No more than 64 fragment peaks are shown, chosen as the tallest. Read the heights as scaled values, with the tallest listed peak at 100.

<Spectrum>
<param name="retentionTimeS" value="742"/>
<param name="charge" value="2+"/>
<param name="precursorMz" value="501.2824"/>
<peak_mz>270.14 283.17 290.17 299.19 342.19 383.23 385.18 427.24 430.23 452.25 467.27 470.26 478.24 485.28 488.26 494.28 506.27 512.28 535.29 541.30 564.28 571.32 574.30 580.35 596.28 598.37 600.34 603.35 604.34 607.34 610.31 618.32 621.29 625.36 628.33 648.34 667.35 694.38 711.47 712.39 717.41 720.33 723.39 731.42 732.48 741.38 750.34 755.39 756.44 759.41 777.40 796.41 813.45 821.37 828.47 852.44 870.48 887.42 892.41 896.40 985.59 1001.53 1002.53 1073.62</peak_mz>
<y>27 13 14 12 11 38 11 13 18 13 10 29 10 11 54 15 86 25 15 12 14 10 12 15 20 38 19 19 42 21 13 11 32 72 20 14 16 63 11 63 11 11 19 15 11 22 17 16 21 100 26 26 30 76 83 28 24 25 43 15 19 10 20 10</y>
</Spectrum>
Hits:
1. NKPATLSTGL (almost certain)
Mods: none; Chemical formula: C43H76N12O15; Theoretical neutral mass: 1000.5553 Da; Precursor error: -5.0 ppm; Share of listed intensity explained: 26%; Bonds covered: 4 of 9; Measured neutral mass: 1000.550 Da
Peaks accounted for: int. PAT at 270.14, y3 at 290.17, int. PATL at 383.23, int. PATLS at 470.26, b5-18 at 494.28, b5 at 512.28, b6 at 625.36, b7-18 at 694.38, b7 at 712.39, b8-17 at 796.41, b8 at 813.45, b9-18 at 852.44

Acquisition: Digestion was done with trypsin. Data acquired on timsTOF Pro.